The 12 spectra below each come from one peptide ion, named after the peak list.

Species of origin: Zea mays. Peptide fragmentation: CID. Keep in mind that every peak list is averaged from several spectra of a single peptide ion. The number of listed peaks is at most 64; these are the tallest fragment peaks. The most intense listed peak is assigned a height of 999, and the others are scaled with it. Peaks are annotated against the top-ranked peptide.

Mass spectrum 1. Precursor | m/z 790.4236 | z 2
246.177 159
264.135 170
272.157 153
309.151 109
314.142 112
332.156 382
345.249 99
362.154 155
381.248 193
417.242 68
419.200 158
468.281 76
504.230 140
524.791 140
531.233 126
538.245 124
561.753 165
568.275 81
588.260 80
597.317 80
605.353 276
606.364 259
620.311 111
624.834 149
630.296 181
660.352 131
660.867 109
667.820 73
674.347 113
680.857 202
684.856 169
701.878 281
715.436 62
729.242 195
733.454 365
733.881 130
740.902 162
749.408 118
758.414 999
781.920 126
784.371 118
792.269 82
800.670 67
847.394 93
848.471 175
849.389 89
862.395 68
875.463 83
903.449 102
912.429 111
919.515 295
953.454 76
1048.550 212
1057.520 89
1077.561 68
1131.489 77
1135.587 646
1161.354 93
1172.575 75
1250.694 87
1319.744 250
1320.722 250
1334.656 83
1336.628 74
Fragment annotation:
246.177: y2 +VK
345.249: y3 +V
605.353: y5 +PY
733.454: y6 +K
848.471: y7 +D
919.515: y8 +A
1048.550: y9 +E
524.791: y9++
1135.587: y10 +S
568.275: y10++
624.834: y11++ +L
1319.744: y12 +A
660.352: y12++
733.881: y13++ +M(ox)
332.156: b3 +LM(ox)A
847.394: b8
1334.656: b12
667.820: b12++
701.878: y13-CH4SO++
314.142: b3-H2O
381.248: b4-CH4SO
468.281: b5-CH4SO
597.317: b6-CH4SO
758.414: p-CH4SO++
781.920: p-NH3++
272.157: int. ALS
Candidates, best first:
- LM(ox)ALSEADKPYVVK - 0.99
Monoisotopic mass: 1578.8327 Da
Matched intensity: 56%
Stretches of unproven order: P10-Y11, V13-K14

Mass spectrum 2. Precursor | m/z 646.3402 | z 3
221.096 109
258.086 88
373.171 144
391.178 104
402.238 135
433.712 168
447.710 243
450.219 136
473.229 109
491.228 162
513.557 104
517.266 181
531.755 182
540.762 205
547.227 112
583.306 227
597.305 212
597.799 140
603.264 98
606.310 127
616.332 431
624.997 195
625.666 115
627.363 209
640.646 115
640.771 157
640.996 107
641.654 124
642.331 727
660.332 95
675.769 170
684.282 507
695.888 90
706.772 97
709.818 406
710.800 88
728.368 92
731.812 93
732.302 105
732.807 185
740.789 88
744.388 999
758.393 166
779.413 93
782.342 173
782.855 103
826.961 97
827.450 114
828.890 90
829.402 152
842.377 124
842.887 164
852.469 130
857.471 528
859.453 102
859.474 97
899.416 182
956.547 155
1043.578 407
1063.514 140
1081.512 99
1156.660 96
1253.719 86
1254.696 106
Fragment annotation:
402.238: y3 +NLR
517.266: y4 +D
616.332: y5 +V
744.388: y6 +Q
857.471: y7 +I
956.547: y8 +V
1043.578: y9 +S
1156.660: y10 +L
1253.719: y11 +P
627.363: y11++
695.888: y12++ +H
826.961: y14++ +YV
547.227: b4
684.282: b5 +H
391.178: b6++ +P
447.710: b7++ +L
491.228: b8++ +S
540.762: b9++ +V
597.305: b10++ +I
531.755: b9-H2O++
624.997: p-CH4SO+++
640.646: p-NH3+++
597.799: b10++ isotope
827.450: y14++ isotope
Candidates, best first:
- M(ox)HYVHPLSVIQVDNLR - 0.99
Monoisotopic mass: 1935.9989 Da
Matched intensity: 49%
Stretches of unproven order: M1-H2, Y3-V4, N14-R16

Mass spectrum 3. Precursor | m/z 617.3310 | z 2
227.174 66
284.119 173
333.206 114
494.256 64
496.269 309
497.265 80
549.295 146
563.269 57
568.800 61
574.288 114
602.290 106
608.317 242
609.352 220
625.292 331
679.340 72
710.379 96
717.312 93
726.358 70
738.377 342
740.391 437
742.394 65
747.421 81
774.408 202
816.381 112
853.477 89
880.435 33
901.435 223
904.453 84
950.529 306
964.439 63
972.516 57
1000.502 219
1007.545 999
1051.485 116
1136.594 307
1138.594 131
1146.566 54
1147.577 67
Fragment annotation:
333.206: y3 +VSK
496.269: y4 +Y
609.352: y5 +L
740.391: y6 +M
853.477: y7 +L
950.529: y8 +P
1007.545: y9 +G
1136.594: y10 +E
568.800: y10++
284.119: b3 +PEG
494.256: b5 +PL
625.292: b6 +M
738.377: b7 +L
901.435: b8 +Y
1000.502: b9 +V
710.379: a7
972.516: a9
608.317: p-H2O++
497.265: y4 isotope
Candidates, best first:
- PEGPLMLYVSK - 0.99
Monoisotopic mass: 1232.6475 Da
Matched intensity: 73%
Stretches of unproven order: S10-K11

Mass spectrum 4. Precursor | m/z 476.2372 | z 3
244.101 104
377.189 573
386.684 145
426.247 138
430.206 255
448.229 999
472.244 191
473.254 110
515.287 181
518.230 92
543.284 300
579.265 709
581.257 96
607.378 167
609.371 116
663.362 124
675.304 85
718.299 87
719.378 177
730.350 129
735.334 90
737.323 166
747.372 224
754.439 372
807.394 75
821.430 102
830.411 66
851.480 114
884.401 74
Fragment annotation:
377.189: y3 +MAR
448.229: y4 +A
579.265: y5 +M
737.323: y7 +GT
884.401: y8 +F
472.244: b4
543.284: b5 +A
747.372: b7 +FG
730.350: b7-NH3
830.411: b8-H2O
515.287: a5
719.378: a7
430.206: int. PFNA
473.254: b4 isotope
Candidates, best first:
- LPFNAFGTMAMAR - 0.99
Monoisotopic mass: 1425.6897 Da
Matched intensity: 69%
Stretches of unproven order: L1-N4, M11-R13

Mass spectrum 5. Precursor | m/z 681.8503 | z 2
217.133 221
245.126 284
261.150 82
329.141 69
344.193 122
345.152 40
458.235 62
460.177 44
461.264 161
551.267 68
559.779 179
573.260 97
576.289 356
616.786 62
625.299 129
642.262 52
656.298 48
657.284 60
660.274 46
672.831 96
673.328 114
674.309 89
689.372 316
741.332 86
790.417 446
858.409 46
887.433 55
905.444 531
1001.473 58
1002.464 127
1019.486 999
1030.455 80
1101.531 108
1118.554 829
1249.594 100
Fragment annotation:
261.150: y2 +NK
461.264: y4 +TV
576.289: y5 +D
689.372: y6 +I
790.417: y7 +T
905.444: y8 +D
1019.486: y9 +N
1118.554: y10 +V
559.779: y10++
1249.594: y11 +M
625.299: y11++
245.126: b2 +LM
344.193: b3 +V
458.235: b4 +N
573.260: b5 +D
674.309: b6 +T
887.433: y8-H2O
1001.473: y9-H2O
1002.464: y9-NH3
1101.531: y10-NH3
551.267: y10-NH3++
616.786: y11-NH3++
656.298: b6-H2O
657.284: b6-NH3
217.133: a2
672.831: p-H2O++
673.328: p-NH3++
329.141: int. VND
345.152: int. MVN
460.177: int. MVND
Candidates, best first:
- LMVNDTIDTVNK - 0.99
Monoisotopic mass: 1361.6861 Da
Matched intensity: 95%
Stretches of unproven order: T9-V10, N11-K12

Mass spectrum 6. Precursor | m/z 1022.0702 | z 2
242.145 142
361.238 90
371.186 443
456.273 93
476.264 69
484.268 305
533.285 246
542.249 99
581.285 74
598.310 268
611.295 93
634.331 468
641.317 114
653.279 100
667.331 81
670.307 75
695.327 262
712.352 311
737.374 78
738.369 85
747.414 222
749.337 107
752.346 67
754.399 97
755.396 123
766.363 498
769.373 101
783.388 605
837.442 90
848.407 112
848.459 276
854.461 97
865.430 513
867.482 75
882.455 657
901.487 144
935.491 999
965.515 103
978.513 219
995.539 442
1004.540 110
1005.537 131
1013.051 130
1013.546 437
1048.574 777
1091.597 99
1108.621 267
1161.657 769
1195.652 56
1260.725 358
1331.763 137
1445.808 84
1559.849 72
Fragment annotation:
361.238: y3 +LTK
476.264: y4 +D
533.285: y5 +G
634.331: y6 +T
747.414: y7 +I
848.459: y8 +T
935.491: y9 +S
1048.574: y10 +I
1161.657: y11 +I
1260.725: y12 +V
1331.763: y13 +A
1445.808: y14 +N
1559.849: y15 +N
901.487: y17++ +EL
965.515: y18++ +Q
242.145: b2 +LQ
371.186: b3 +E
484.268: b4 +L
598.310: b5 +N
712.352: b6 +N
783.388: b7 +A
882.455: b8 +V
995.539: b9 +I
1108.621: b10 +I
1195.652: b11 +S
581.285: b5-NH3
695.327: b6-NH3
766.363: b7-NH3
865.430: b8-NH3
978.513: b9-NH3
1091.597: b10-NH3
456.273: a4
755.396: a7
854.461: a8
1013.051: p-H2O++
1013.546: p-NH3++
Candidates, best first:
- LQELNNAVIISTITGDLTK - 0.99
Monoisotopic mass: 2042.1259 Da
Matched intensity: 87%
Stretches of unproven order: L17-K19

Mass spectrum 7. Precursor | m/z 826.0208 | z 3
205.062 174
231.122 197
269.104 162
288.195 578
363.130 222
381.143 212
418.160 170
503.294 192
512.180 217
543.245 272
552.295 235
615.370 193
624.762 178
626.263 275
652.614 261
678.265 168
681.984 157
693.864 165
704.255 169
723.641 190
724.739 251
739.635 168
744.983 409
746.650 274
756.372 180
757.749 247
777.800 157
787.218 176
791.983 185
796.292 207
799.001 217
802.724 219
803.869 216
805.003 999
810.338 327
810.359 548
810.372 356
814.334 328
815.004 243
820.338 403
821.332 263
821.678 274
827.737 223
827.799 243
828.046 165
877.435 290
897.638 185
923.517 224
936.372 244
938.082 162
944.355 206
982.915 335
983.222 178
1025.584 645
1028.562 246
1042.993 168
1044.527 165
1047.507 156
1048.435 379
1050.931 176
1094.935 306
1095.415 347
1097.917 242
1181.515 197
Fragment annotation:
288.195: y2 +LR
615.370: y5 +LVD
810.372: y12++
982.915: y15++ +TED
1048.435: y16++ +M
744.983: y17+++ +H
381.143: b3 +NEH
512.180: b4 +M
724.739: b11++
363.130: b3-H2O
820.338: p-NH3+++
Candidates, best first:
- NEHMTEDM(ox)FC(cam)HEFHLVDLR - 0.90
Monoisotopic mass: 2475.0406 Da
Matched intensity: 22%
Stretches of unproven order: N1-E2, T5-D7, M8-H11, E12-H14, L15-D17, L18-R19

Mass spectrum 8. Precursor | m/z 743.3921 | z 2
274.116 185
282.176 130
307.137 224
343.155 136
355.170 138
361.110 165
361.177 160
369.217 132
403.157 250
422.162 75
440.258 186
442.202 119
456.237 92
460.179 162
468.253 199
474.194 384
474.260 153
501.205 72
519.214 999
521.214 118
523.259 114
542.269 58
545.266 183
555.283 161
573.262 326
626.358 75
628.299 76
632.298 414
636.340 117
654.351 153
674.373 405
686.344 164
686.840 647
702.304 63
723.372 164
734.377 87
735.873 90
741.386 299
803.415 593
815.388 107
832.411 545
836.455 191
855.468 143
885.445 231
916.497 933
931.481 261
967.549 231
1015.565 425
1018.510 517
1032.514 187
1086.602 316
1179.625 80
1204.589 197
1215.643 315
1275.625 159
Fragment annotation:
307.137: y2 +C(cam)K
422.162: y3 +D
519.214: y4 +P
632.298: y5 +L
832.411: y7 +SI
931.481: y8 +V
1018.510: y9 +S
1204.589: y10 +W
1275.625: y11 +A
686.840: y12++ +P
282.176: b3 +LPA
468.253: b4 +W
555.283: b5 +S
654.351: b6 +V
741.386: b7 +S
967.549: b9 +IL
1179.625: b11 +PD
501.205: y4-H2O
815.388: y7-NH3
636.340: b6-H2O
723.372: b7-H2O
836.455: b8-H2O
440.258: a4
626.358: a6
734.377: p-H2O++
274.116: int. WS
355.170: int. PAW
442.202: int. PAWS
628.299: int. PAWSVS
Candidates, best first:
- LPAWSVSILPDC(cam)K - 0.99
Monoisotopic mass: 1484.7697 Da
Matched intensity: 52%
Stretches of unproven order: C12-K13

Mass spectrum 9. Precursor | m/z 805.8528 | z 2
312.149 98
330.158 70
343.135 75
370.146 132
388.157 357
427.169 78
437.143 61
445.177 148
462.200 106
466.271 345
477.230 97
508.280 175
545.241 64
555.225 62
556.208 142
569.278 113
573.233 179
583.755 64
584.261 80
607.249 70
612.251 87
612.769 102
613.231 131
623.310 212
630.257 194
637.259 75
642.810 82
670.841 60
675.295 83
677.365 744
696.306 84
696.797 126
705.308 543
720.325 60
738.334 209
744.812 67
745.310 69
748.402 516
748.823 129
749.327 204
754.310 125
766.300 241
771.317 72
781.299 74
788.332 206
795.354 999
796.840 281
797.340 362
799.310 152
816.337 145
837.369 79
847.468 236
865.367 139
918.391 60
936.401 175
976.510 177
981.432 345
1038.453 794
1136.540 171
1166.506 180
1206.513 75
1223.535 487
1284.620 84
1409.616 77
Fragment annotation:
508.280: y4
623.310: y5 +D
738.334: y6 +D
795.354: y7 +G
981.432: y8 +W
1038.453: y9 +G
1166.506: y10 +Q
583.755: y10++
1223.535: y11 +G
1409.616: y12 +W
705.308: y12++
748.823: y13++ +S
388.157: b3 +NSW
445.177: b4 +G
573.233: b5 +Q
630.257: b6 +G
816.337: b7 +W
720.325: y6-H2O
1206.513: y11-NH3
696.306: y12-H2O++
696.797: y12-NH3++
370.146: b3-H2O
427.169: b4-H2O
555.225: b5-H2O
556.208: b5-NH3
612.251: b6-H2O
613.231: b6-NH3
799.310: b7-NH3
545.241: a5
788.332: a7
796.840: p-H2O++
797.340: p-NH3++
584.261: y10++ isotope
749.327: y13++ isotope
Candidates, best first:
- NSWGQGWGDDGYIR - 0.99
Monoisotopic mass: 1609.6910 Da
Matched intensity: 63%
Stretches of unproven order: G11-R14

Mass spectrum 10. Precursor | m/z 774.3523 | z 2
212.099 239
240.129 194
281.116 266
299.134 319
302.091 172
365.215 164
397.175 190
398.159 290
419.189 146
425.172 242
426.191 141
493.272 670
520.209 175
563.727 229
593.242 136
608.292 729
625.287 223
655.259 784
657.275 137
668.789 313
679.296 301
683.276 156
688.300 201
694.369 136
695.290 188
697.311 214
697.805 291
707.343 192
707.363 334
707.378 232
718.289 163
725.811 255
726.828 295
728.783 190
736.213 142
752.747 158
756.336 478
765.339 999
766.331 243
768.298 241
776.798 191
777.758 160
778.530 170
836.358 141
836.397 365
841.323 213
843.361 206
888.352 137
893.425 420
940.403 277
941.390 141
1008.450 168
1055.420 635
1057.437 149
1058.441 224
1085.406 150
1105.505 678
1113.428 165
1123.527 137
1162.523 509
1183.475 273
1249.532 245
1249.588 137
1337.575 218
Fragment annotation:
365.215: y3 +FAK
493.272: y5 +AG
608.292: y6 +D
707.378: y7 +V
836.397: y8 +E
893.425: y9 +G
1008.450: y10 +D
1105.505: y11 +P
1162.523: y12 +G
1249.588: y13 +S
625.287: y13++
668.789: y14++ +S
697.311: y15++ +G
725.811: y16++ +G
212.099: b3 +PGG
299.134: b4 +S
655.259: b8
841.323: b10 +GE
940.403: b11 +V
1055.420: b12 +D
1183.475: b14 +AG
688.300: y15-H2O++
281.116: b4-H2O
425.172: b6-H2O
765.339: p-H2O++
302.091: int. DGE
697.805: y15++ isotope
Candidates, best first:
- PGGSSGPDGEVDAGFAK - 0.99
Monoisotopic mass: 1546.6900 Da
Matched intensity: 58%
Stretches of unproven order: A13-G14, F15-K17

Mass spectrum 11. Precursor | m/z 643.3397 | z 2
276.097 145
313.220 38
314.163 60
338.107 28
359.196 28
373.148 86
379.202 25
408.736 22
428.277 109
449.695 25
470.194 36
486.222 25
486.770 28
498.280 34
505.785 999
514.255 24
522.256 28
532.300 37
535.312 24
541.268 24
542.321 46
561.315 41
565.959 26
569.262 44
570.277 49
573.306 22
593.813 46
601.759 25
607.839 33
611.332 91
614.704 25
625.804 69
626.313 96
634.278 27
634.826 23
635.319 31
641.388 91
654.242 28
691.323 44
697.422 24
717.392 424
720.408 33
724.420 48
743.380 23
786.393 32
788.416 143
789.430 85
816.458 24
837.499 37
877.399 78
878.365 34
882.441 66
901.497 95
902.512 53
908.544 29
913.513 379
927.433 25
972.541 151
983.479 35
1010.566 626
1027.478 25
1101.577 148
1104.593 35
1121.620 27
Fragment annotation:
379.202: y3 +FGR
717.392: y6 +PLQ
359.196: y6++
816.458: y7 +V
408.736: y7++
913.513: y8 +P
1010.566: y9 +P
505.785: y9++
276.097: b2 +M(ox)Q
373.148: b3 +P
470.194: b4 +P
569.262: b5 +V
541.268: a5
611.332: p-CH4SO++
634.826: p-NH3++
535.312: int. PVPLQ
635.319: p-NH3++ isotope
Candidates, best first:
- M(ox)QPPVPLQFGR - 0.98
Monoisotopic mass: 1284.6649 Da
Matched intensity: 57%
Stretches of unproven order: M1-Q2, P6-Q8, F9-R11

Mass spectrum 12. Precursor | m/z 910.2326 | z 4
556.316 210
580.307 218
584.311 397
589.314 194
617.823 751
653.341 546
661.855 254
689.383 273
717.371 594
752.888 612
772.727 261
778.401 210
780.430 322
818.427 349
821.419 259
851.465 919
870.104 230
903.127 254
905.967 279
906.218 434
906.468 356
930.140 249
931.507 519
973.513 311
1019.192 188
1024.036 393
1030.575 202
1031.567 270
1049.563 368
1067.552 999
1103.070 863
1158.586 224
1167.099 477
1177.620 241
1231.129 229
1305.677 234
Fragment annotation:
689.383: y6
818.427: y7 +E
931.507: y8 +I
1030.575: y9 +V
973.513: y17++
1024.036: y18++ +T
1067.552: y19++ +S
1103.070: y20++ +A
1167.099: y21++ +Q
778.401: y21+++
1231.129: y23++ +GA
584.311: b5
780.430: b7 +PV
851.465: b8 +A
1049.563: b10 +PT
1177.620: b11 +Q
589.314: b11++
617.823: b12++ +G
1305.677: b13 +A
653.341: b13++
717.371: b14++ +Q
752.888: b15++ +A
870.104: b25+++
903.127: b26+++ +V
1158.586: y21-NH3++
580.307: b11-H2O++
556.316: a5
905.967: p-NH3++++
906.218: p-NH3++++ isotope
906.468: p-NH3++++ 2nd isotope
Candidates, best first:
- LVSFHPVAPTQGAQASTSEVHVHNLVIEQSLVSR - 0.90
Monoisotopic mass: 3636.9012 Da
Matched intensity: 89%
Stretches of unproven order: L1-H5, P6-V7, P9-T10, S18-L25, Q29-R34